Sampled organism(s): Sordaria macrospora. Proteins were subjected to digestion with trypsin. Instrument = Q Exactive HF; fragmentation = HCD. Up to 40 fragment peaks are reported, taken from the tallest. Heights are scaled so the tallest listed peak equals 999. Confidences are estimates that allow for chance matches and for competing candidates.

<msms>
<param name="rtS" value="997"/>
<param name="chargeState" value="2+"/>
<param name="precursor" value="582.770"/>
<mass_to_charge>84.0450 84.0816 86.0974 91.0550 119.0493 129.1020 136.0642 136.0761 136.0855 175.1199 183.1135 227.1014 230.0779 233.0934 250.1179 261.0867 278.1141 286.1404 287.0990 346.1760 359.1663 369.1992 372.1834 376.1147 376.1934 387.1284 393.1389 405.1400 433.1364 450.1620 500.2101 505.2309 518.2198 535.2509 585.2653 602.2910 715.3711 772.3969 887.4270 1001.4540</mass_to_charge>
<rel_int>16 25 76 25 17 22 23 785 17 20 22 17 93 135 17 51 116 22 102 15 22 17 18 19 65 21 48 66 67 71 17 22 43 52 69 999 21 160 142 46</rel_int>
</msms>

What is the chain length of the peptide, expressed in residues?
Number of residues: 10.

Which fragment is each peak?
175.1199 y1+; 376.1934 y3+; 505.2309 y4+; 602.2910 y5+; 715.3711 y6+; 772.3969 y7+; 887.4270 y8+; 1001.4540 y9+; 278.1141 b2+; 393.1389 b3+; 450.1620 b4+; 359.1663 y3-NH3+; 585.2653 y5-NH3+; 261.0867 b2-NH3+; 376.1147 b3-NH3+; 433.1364 b4-NH3+; 250.1179 a2+; 227.1014 internal-PE; 230.0779 internal-ND; 286.1404 internal-DGI; 287.0990 internal-NDG; 84.0450 immonium E-H2O; 86.0974 immonium L/I; 136.0761 immonium Y

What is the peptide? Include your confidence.
YNDGIPENSR (confidence 99%)